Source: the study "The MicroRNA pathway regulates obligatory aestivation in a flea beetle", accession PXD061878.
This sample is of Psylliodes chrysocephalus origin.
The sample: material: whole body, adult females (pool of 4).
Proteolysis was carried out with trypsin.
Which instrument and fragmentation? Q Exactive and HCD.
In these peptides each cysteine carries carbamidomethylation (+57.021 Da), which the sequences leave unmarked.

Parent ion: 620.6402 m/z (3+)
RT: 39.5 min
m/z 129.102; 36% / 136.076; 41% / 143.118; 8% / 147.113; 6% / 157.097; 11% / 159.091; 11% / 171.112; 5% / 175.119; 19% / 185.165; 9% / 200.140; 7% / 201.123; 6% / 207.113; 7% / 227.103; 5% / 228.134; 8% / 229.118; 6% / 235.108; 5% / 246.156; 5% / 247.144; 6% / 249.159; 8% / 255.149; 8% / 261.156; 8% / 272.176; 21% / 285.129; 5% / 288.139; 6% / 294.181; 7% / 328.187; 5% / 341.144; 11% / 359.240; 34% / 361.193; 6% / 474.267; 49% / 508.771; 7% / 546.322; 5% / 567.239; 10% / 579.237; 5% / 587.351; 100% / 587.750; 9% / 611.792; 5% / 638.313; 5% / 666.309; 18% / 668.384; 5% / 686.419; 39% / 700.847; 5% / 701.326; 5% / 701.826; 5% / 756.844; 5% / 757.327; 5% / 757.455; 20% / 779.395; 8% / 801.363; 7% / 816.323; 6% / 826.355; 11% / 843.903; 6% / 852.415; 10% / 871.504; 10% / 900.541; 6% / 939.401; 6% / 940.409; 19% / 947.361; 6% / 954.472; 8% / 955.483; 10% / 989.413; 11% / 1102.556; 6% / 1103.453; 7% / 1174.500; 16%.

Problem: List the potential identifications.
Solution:
#1 GVMATHDNYNAVIDIAR [99%]

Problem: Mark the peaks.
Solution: y1 175.119 | y2 246.156 | y3 359.240 | y4 474.267 | y5 587.351 | y5^2 294.181 | y6 686.419 | y7 757.455 | y8 871.504 | y12^2 700.847 | y15^2 852.415 | b2 157.097 | b3 288.139 | b8 826.355 | b9 989.413 | b10 1103.453 | b11 1174.500 | b11^2 587.750 | y15-17^2 843.903 | b11-17^2 579.237 | a2 129.102 | AV-28 internal 143.118 | AV internal 171.112 | ID-28 internal 201.123 | ID internal 229.118 | VID internal 328.187 | Imm-Y 136.076

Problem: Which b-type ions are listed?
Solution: b2, b3, b8, b9, b10 and b11.